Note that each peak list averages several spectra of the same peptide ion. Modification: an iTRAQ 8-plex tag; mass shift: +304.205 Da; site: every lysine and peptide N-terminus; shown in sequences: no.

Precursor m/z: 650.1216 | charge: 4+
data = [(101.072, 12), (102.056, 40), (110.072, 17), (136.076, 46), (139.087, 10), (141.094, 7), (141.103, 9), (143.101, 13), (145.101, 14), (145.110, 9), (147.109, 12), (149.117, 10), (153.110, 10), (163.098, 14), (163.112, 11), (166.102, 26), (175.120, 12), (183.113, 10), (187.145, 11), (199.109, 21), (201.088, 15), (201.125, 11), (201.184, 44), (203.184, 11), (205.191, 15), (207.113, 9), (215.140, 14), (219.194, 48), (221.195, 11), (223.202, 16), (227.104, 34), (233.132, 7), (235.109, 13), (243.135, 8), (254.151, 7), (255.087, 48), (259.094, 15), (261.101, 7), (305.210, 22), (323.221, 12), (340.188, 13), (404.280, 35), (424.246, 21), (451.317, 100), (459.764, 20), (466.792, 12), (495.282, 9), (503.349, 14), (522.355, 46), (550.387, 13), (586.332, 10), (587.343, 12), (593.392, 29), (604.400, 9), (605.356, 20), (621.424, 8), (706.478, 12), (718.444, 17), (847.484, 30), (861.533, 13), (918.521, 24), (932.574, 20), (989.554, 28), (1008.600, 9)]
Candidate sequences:
* VGGSLEAAVTLYAEPELAAK, probability 99%
Chemical formula: C103[13C]14H193N27[15N]2O36
Theoretical neutral mass: 2596.4573 Da
Share of listed intensity explained: 42%
Cleavages seen: 11 of 19
Order taken from the database: G2-S4, V9-E14, P15-E16
Annotated peaks: {"imm(E)": 102.06, "imm(Y)": 136.08, "tag ion": 305.21, "PEL internal": 340.19, "b1": 404.28, "y1": 451.32, "y6^2": 466.79, "y2": 522.36, "b4-H2O": 587.34, "y3": 593.39, "b4": 605.36, "y4": 706.48, "b5": 718.44, "b6": 847.48, "b7": 918.52, "y6": 932.57, "b8": 989.55}

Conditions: The sample was obtained from Escherichia coli. The fragments were produced by HCD.